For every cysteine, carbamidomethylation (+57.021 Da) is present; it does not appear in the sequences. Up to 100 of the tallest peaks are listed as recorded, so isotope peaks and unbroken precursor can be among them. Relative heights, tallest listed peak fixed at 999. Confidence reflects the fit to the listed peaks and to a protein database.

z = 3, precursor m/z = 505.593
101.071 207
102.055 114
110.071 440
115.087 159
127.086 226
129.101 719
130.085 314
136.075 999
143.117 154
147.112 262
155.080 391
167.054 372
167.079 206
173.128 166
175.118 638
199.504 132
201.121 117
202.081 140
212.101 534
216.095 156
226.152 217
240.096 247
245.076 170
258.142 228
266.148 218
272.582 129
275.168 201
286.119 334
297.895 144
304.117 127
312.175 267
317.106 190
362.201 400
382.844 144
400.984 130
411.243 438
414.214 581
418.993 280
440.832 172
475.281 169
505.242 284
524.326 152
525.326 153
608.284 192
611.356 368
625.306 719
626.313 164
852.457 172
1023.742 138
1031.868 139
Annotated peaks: 129.101 (y1-H2O), 625.306 (b6), 414.214 (b4), 362.201 (y3), 286.119 (PGM internal), 130.085 (y1-NH3), 147.112 (y1), 258.142 (y2-NH3), 266.148 (b3-NH3), 226.152 (b2), 101.071 (immonium Q), 275.168 (y2), 608.284 (b6-NH3), 317.106 (SND internal), 475.281 (y4), 626.313 (b6 isotope)
Interpretation: KPGMPNVSNDLSQK (prob. 99%)
Modifications: none
Chemical formula: C63H107N19O22S
Backbone bonds with an ion: 7 of 13
Protein: Histone acetyltransferase p300 (EP300, Q09472)
Position in protein: 1570-1583
Species: Homo sapiens
Observed mass: 1513.757 Da

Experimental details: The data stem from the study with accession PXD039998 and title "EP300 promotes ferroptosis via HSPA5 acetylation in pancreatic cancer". Taxon: Homo sapiens. The study examines how the acetyltransferase EP300 promotes ferroptosis in pancreatic ductal adenocarcinoma cells by acetylating HSPA5 at K353. Immunoprecipitation-mass spectrometry of EP300-overexpressing pancreatic cancer cells was used to identify EP300 interaction partners, compared with an IgG control pull-down and an input sample. Experimental condition: material: pancreatic ductal adenocarcinoma cells. Protease: trypsin. Which instrument and fragmentation? Q Exactive and HCD.